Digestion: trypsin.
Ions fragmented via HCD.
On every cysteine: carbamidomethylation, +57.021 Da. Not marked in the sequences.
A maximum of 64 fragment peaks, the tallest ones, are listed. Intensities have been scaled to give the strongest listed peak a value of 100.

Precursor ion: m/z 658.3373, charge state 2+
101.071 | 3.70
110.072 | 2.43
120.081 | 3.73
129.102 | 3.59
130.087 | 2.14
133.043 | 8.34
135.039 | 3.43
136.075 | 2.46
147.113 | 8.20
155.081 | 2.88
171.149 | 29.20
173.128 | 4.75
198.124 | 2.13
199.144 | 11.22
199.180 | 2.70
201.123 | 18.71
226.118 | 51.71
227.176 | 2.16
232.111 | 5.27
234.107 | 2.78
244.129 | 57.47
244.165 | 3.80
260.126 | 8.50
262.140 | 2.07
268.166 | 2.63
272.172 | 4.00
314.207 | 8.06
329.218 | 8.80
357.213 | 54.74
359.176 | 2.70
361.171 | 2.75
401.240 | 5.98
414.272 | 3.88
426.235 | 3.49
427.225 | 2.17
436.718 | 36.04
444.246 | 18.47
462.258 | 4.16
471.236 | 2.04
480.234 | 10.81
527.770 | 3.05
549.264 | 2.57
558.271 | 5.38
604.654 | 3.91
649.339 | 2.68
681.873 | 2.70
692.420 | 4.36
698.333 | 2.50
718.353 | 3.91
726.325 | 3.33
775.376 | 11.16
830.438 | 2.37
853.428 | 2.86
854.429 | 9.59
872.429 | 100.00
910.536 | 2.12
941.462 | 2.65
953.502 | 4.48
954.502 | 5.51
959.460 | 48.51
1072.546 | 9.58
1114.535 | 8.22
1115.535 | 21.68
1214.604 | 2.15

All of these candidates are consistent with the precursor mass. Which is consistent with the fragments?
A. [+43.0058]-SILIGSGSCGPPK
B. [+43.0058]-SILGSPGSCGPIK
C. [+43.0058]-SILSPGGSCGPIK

Candidate C. Matched b and y ions stand at 8 for A, 8 for B and 12 for C.

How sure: high
Explained peaks:
  129.102 y1-18
  130.087 y1-17
  133.043 imm. C(cam)
  147.113 y1
  155.081 int. PG
  173.128 int. LS-28
  199.180 int. IL-28
  201.123 int. LS
  226.118 b2-18
  227.176 int. IL
  244.129 b2
  268.166 int. GPI
  314.207 int. ILS
  329.218 a3
  357.213 b3
  414.272 y4
  426.235 b4-18
  436.718 y9^2
  444.246 b4
  480.234 y10^2
  527.770 y11-18^2
  718.353 y7
  775.376 y8
  872.429 y9
  959.460 y10
  1072.546 y11